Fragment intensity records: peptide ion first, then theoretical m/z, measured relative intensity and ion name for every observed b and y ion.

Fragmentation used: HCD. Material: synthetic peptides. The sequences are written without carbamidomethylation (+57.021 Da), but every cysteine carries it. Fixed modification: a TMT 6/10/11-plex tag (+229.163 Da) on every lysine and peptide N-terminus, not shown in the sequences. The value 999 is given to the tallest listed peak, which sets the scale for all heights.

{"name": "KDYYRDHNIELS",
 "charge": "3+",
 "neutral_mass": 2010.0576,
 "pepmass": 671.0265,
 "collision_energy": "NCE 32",
 "peak_list": [[351.731, 999, "b2(2+)"], [896.973, 999, "b10(2+)"], [650.359, 842, "b6(2+)"], [775.909, 789, "b8(2+)"], [219.134, 316, "y2"], [718.888, 210, "b7(2+)"], [832.451, 210, "b9(2+)"], [110.071, 158, "Imm-H"], [702.455, 158, "b2"], [106.050, 105, "y1"], [294.218, 105, "b1(2+)"], [592.845, 105, "b5(2+)"], [712.362, 105, "y6"], [1309.617, 105, "y10"]]}

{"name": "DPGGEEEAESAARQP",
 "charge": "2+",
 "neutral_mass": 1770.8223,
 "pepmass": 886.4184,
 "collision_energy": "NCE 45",
 "peak_list": [[345.197, 999, "b1"], [1427.640, 290, "y14"], [685.335, 200, "b5"], [814.378, 190, "b6"], [629.337, 180, "y6"], [1330.587, 180, "y13"], [943.421, 150, "b7"], [829.416, 120, "y8"], [556.293, 110, "b4"], [499.271, 70, "b3"], [442.250, 60, "b2"], [542.305, 60, "y5"], [1014.458, 60, "b8"], [116.071, 50, "y1"], [471.267, 50, "y4"], [958.459, 50, "y9"], [400.230, 40, "y3"], [1087.501, 40, "y10"]]}

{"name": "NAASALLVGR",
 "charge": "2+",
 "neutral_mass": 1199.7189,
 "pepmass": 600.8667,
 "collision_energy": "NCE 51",
 "peak_list": [[573.319, 999, "b4"], [644.357, 809, "b5"], [175.119, 619, "y1"], [344.213, 549, "b1"], [486.287, 490, "b3"], [415.250, 450, "b2"], [232.140, 190, "y2"], [757.441, 180, "b6"], [331.209, 120, "y3"], [444.293, 80, "y4"], [557.377, 40, "y5"], [628.414, 40, "y6"], [715.446, 30, "y7"], [786.483, 30, "y8"], [857.520, 30, "y9"], [870.525, 10, "b7"]]}

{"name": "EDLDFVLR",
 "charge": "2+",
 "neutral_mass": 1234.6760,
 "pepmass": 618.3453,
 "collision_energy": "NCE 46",
 "peak_list": [[702.351, 999, "b4"], [175.119, 579, "y1"], [474.240, 370, "b2"], [534.340, 340, "y4"], [849.419, 170, "b5"], [762.451, 120, "y6"], [587.324, 110, "b3"], [359.213, 100, "b1"], [288.203, 70, "y2"], [877.478, 40, "y7"], [387.271, 30, "y3"], [649.367, 20, "y5"], [948.488, 20, "b6"]]}

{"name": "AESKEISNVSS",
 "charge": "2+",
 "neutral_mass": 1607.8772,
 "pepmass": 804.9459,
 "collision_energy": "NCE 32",
 "peak_list": [[659.374, 999, "b8(2+)"], [708.909, 759, "b9(2+)"], [752.425, 450, "b10(2+)"], [558.837, 200, "b6(2+)"], [502.295, 190, "b5(2+)"], [602.353, 160, "b7(2+)"], [430.250, 70, "b2"], [1179.642, 60, "y9"], [1003.582, 50, "b5"], [1116.667, 50, "b6"], [301.207, 40, "b1"], [1308.684, 40, "y10"], [1203.698, 30, "b7"], [1317.741, 30, "b8"], [517.282, 20, "b3"], [874.540, 20, "b4"], [193.082, 10, "y2"], [1092.610, 10, "y8"]]}

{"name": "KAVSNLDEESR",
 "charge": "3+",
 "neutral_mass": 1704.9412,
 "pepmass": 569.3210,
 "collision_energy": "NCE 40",
 "peak_list": [[175.119, 999, "y1"], [593.863, 828, "b7(2+)"], [262.151, 605, "y2"], [479.808, 552, "b5(2+)"], [520.236, 473, "y4"], [329.736, 434, "b2(2+)"], [379.270, 315, "b3(2+)"], [658.385, 302, "b8(2+)"], [422.786, 223, "b4(2+)"], [294.218, 210, "b1(2+)"], [949.422, 210, "y8"], [391.194, 197, "y3"], [722.906, 171, "b9(2+)"], [536.350, 131, "b6(2+)"], [635.263, 92, "y5"], [1119.528, 92, "y10"], [1048.491, 66, "y9"], [587.428, 53, "b1"], [862.390, 53, "y7"], [748.347, 39, "y6"], [958.609, 39, "b5"]]}

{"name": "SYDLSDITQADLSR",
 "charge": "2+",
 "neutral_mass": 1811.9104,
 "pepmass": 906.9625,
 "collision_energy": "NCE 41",
 "peak_list": [[595.292, 999, "b3"], [375.235, 909, "y3"], [910.436, 669, "b6"], [175.119, 619, "y1"], [317.202, 450, "b1"], [903.489, 260, "y8"], [708.377, 160, "b4"], [262.151, 150, "y2"], [480.266, 140, "b2"], [490.262, 90, "y4"], [795.409, 90, "b5"], [1218.632, 90, "y11"], [561.299, 70, "y5"], [790.405, 70, "y7"], [1023.520, 70, "b7"], [689.358, 50, "y6"], [1105.548, 40, "y10"], [1018.516, 30, "y9"], [1124.567, 30, "b8"], [1333.659, 20, "y12"], [1438.690, 10, "b11"], [1496.723, 10, "y13"]]}

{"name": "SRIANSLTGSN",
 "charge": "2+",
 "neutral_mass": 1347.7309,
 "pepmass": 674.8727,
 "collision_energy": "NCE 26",
 "peak_list": [[608.846, 999, "b10(2+)"], [536.819, 380, "b8(2+)"], [565.330, 300, "b9(2+)"], [971.584, 290, "b7"], [1072.631, 210, "b8"], [486.295, 180, "b7(2+)"], [133.061, 150, "y1"], [378.162, 150, "y4"], [1129.653, 130, "b9"], [220.093, 120, "y2"], [1216.685, 100, "b10"], [277.114, 70, "y3"], [858.500, 70, "b6"], [386.237, 40, "b5(2+)"], [771.467, 40, "b5"], [429.753, 30, "b6(2+)"]]}

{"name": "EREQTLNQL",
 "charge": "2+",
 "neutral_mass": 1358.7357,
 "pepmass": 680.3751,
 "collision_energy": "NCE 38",
 "peak_list": [[550.799, 999, "b7(2+)"], [614.828, 619, "b8(2+)"], [437.235, 320, "b5(2+)"], [1100.590, 320, "b7"], [493.777, 250, "b6(2+)"], [986.547, 160, "b6"], [515.314, 130, "b2"], [873.463, 130, "b5"], [359.213, 110, "b1"], [386.711, 110, "b4(2+)"], [644.357, 110, "b3"], [260.160, 100, "y2"], [772.415, 70, "b4"], [132.102, 60, "y1"], [374.203, 60, "y3"], [1001.537, 40, "y8"], [1228.648, 20, "b8"]]}

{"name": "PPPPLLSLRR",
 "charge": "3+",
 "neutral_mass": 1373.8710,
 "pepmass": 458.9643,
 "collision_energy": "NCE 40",
 "peak_list": [[175.119, 999, "y1"], [327.223, 769, "b1"], [476.309, 320, "y8(2+)"], [1048.663, 210, "y9"], [951.610, 160, "y8"], [854.557, 130, "y7"], [524.835, 120, "y9(2+)"], [531.336, 120, "y4"], [731.465, 110, "b5"], [427.782, 100, "y7(2+)"], [644.420, 100, "y5"], [424.276, 90, "b2"], [322.714, 40, "y5(2+)"], [757.504, 40, "y6"], [331.220, 30, "y2"], [444.304, 30, "y3"], [222.656, 20, "y3(2+)"], [266.172, 20, "y4(2+)"], [521.328, 20, "b3"], [844.549, 10, "b6"], [931.581, 10, "b7"]]}

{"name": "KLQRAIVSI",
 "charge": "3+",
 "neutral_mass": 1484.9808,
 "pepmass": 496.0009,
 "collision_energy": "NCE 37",
 "peak_list": [[219.134, 999, "y2"], [584.900, 647, "b6(2+)"], [132.102, 555, "y1"], [528.358, 296, "b5(2+)"], [634.434, 296, "b7(2+)"], [492.840, 278, "b4(2+)"], [294.218, 259, "b1(2+)"], [350.760, 259, "b2(2+)"], [414.789, 240, "b3(2+)"], [677.950, 185, "b8(2+)"], [899.567, 74, "y8"], [786.483, 55, "y7"], [318.202, 37, "y3"], [658.425, 37, "y6"], [587.428, 19, "b1"]]}

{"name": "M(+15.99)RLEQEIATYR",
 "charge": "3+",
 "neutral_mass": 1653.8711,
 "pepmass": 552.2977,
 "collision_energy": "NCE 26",
 "peak_list": [[175.119, 999, "y1"], [510.267, 749, "y4"], [623.351, 749, "y5"], [659.355, 749, "b9(2+)"], [388.220, 624, "b4(2+)"], [516.771, 624, "b6(2+)"], [740.887, 500, "b10(2+)"], [608.831, 375, "b8(2+)"], [880.452, 375, "y7"], [573.313, 250, "b7(2+)"], [639.844, 250, "y10(2+)"], [752.394, 250, "y6"], [267.157, 125, "b2(2+)"], [439.230, 125, "y3"], [452.250, 125, "b5(2+)"]]}